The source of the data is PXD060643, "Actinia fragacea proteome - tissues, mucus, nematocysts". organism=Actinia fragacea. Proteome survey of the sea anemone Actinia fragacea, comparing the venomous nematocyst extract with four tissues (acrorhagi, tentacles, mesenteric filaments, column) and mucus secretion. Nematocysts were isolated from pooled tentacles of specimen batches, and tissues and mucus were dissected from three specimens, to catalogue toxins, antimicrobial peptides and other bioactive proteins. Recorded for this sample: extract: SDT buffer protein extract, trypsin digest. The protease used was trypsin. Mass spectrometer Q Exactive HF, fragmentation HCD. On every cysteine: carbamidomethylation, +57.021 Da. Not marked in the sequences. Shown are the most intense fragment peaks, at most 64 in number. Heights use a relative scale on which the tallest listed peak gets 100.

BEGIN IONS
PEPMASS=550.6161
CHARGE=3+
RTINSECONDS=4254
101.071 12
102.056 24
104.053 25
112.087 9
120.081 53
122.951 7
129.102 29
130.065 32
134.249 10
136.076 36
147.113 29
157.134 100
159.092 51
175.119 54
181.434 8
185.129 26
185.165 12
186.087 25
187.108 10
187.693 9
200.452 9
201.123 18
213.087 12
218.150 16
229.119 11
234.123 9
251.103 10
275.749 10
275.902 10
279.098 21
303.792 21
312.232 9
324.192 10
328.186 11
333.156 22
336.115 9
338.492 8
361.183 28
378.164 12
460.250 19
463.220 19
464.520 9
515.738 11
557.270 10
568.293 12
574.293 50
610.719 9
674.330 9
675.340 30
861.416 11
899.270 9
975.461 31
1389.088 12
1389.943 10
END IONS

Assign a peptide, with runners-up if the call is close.
- AIYDVINWTNVADR 0.99

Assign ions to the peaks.
- 112.087: imm(R-NH3)
- 136.076: imm(Y)
- 157.134: a2
- 159.092: imm(W)
- 175.119: y1
- 185.129: b2
- 251.103: internal YD-CO
- 279.098: internal YD
- 328.186: internal DVI
- 361.183: y3
- 378.164: internal YDV
- 460.250: y4
- 463.220: b4
- 557.270: y5-NH3
- 574.293: y5
- 675.340: y6
- 861.416: y7
- 975.461: y8